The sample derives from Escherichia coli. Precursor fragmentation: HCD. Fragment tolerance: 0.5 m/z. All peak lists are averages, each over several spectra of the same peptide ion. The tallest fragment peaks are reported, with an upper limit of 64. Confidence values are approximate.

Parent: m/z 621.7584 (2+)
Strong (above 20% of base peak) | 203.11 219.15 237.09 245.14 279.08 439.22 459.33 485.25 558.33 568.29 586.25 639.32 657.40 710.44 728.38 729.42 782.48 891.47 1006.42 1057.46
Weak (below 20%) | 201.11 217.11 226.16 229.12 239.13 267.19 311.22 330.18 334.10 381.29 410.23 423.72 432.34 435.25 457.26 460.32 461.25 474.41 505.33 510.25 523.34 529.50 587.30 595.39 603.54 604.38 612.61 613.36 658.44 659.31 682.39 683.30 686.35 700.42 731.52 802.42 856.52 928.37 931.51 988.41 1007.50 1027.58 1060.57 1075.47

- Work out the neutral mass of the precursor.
  Applying (m/z − 1.00728) × 2 yields 1241.502 Da.

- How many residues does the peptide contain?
  Peptide length = 11 residues.

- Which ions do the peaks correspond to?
  237.09: y2, 586.25: y5, 219.15: b2, 485.25: b4, 728.38: b7, 891.47: b8, 1006.42: b9, 334.10: y3-18, 201.11: b2-18, 330.18: b3-18, 568.29: b5-18, 639.32: b6-18, 710.44: b7-18, 988.41: b9-18, 1075.47: b10-18, 457.26: a4, 558.33: a5, 700.42: a7, 657.40: y6 or b6, 587.30: y5+i, 729.42: b7+i, 1007.50: b9+i

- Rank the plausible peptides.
  - AFEHTAAYDSM - 0.99